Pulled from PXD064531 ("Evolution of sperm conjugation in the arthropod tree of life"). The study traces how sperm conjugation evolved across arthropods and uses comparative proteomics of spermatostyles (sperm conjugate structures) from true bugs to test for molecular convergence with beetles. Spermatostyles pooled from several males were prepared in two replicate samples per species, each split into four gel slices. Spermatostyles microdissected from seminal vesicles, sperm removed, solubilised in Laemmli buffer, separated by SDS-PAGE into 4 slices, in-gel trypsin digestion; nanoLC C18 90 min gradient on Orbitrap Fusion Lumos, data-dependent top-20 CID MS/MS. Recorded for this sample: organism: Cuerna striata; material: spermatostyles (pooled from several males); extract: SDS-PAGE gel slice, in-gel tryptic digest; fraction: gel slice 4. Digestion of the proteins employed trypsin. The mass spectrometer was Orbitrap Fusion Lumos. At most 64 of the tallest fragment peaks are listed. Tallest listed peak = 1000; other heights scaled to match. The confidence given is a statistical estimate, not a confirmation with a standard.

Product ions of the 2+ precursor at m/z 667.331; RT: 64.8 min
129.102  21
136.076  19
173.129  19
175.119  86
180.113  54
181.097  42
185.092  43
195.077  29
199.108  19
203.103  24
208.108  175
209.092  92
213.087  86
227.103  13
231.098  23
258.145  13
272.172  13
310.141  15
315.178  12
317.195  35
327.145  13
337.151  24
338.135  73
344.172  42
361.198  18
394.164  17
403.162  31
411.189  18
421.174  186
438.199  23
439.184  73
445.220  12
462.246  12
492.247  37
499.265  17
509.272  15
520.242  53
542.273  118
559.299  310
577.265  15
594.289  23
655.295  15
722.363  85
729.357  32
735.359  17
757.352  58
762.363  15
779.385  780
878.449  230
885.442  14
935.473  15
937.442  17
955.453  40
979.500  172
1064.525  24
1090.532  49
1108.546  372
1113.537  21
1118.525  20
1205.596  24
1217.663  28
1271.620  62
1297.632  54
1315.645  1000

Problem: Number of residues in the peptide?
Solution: Number of residues: 11.

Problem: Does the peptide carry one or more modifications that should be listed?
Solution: No.

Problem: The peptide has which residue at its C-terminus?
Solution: Arginine (R).

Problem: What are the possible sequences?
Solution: QPETVGYPTWR
Conf.: confident
Alternative assignments: none

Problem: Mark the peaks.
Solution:
| m/z | ion |
|---|---|
| 779.385 | y6 |
| 1108.546 | y9 |
| 559.299 | y4 |
| 878.449 | y7 |
| 208.108 | b2-H2O |
| 979.500 | y8 |
| 542.273 | y4-NH3 |
| 209.092 | b2-NH3 |
| 175.119 | y1 |
| 213.087 | int. ET-H2O |
| 722.363 | y5 |
| 338.135 | b3-NH3 |
| 439.184 | b4-NH3 |
| 757.352 | b7-H2O |
| 1090.532 | y9-H2O |
| 181.097 | int. PT-H2O |
| 344.172 | y2-NH3 |
| 955.453 | b9-H2O |
| 337.151 | b3-H2O |
| 203.103 | int. ET-CO |
| 1205.596 | y10 |
| 231.098 | int. ET |
| 594.289 | b6-H2O |
| 438.199 | b4-H2O |
| 199.108 | int. PT |
| 136.076 | immonium Y |
| 361.198 | y2 |
| 762.363 | y6-NH3 |
| 227.103 | int. PE |
| 258.145 | int. TVG |
| 462.246 | y3 |
| 445.220 | y3-NH3 |

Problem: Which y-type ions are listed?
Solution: y1, y2, y3, y4, y5, y6, y7, y8, y9 and y10.

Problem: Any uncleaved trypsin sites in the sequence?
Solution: It has none.

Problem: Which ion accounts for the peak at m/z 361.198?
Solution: The signal at m/z 361.198 corresponds to y2, namely the last 2 residues (WR), charge 1+.

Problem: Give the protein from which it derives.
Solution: Uncharacterized protein (g.8931, A0A1B6F876, Cuerna arida), residues 95 to 105; it is shared, with other genes numbering 1.